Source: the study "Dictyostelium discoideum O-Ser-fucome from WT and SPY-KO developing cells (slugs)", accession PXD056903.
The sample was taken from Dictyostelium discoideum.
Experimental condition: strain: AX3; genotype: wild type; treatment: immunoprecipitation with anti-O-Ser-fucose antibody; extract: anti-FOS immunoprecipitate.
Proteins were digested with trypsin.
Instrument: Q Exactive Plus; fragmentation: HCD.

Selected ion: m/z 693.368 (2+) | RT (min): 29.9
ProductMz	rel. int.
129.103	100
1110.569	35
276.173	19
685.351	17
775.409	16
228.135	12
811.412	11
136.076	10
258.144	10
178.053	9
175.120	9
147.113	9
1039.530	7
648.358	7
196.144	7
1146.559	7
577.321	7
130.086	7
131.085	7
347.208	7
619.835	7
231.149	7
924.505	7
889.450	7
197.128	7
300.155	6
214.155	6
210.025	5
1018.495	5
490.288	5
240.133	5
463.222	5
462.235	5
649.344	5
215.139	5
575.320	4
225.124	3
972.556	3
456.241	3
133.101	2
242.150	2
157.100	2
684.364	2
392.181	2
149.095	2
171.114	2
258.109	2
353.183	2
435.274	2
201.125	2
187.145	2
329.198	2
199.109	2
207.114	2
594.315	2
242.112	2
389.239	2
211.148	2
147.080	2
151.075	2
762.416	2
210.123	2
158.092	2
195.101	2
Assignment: FKADLYASTLEK (confidence 99%)
Modifications: none; Source protein: 60S acidic ribosomal protein P1 beta (rplp1B, Q54JK3); Residues: 37-48; Organism: Dictyostelium discoideum; Neutral mass: 1384.721 Da; Order not shown by the fragments: L10-E11
Peak assignments: 129.10 is y(1)-18 | 276.17 is b(2) | 136.08 is imm Y | 258.14 is y(2)-18 | 147.11 is y(1) | 1039.53 is y(9) | 648.36 is y(6) | 577.32 is y(5) | 130.09 is y(1)-17 | 347.21 is b(3) | 619.84 is y(11)^2+ | 924.51 is y(8) | 300.16 is int(ADL) | 490.29 is y(4) | 463.22 is int(ADLY) | 462.24 is b(4) | 575.32 is b(5) | 684.36 is parent-18^2+ | 392.18 is int(DLY) | 329.20 is b(3)-18 | 389.24 is y(3)